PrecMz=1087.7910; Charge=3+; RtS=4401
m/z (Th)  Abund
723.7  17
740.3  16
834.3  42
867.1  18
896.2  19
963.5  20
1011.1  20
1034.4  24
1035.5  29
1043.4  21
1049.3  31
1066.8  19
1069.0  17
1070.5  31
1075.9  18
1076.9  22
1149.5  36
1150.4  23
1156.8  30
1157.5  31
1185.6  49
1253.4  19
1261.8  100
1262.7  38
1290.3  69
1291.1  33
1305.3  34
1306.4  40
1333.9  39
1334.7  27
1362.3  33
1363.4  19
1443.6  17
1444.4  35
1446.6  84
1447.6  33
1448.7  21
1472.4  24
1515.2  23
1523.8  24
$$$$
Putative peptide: [Carbamidomethyl]-ASC[Carbamidomethyl]YNSPLGC[Carbamidomethyl]C[Carbamidomethyl]SDGKTPSLDAEGSNC[Carbamidomethyl]PATK
Chance of being right: 0.30
Competing matches: another sequence or form (0.70)
Measured neutral mass: 3260.351 Da
Fragment ions:
723.7 y14^2
740.3 b6
834.3 y8
867.1 y17^2
963.5 y9
1034.4 y10
1149.5 y11
1150.4 y11 13C
1156.8 y22^2
1261.8 y24^2
1305.3 y25^2
1362.3 y26^2
1443.6 y27^2
1446.6 y14
1447.6 y14 13C
1472.4 b27^2
1523.8 y28^2

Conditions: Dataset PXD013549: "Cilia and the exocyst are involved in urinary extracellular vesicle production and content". The specimen is from Canis lupus familiaris. The study asks how the exocyst subunit Exoc5, needed for ciliogenesis, affects the number and protein content of extracellular vesicles released by kidney tubule (MDCK) cells. Vesicles from control, Exoc5 knockdown and EXOC5 overexpressing MDCK cells, each in triplicate, were analysed by shotgun proteomics. EVs from conditioned medium isolated by differential ultracentrifugation (143,000 x g); reduced, alkylated, trypsin-digested with deoxycholate, Strata-X cleanup; nano-LC C18 5–50% acetonitrile gradient on Orbitrap Elite. Digestion was done with trypsin. Instrument for these spectra: LTQ Orbitrap Elite. Fragment m/z values are accurate only to about 0.5.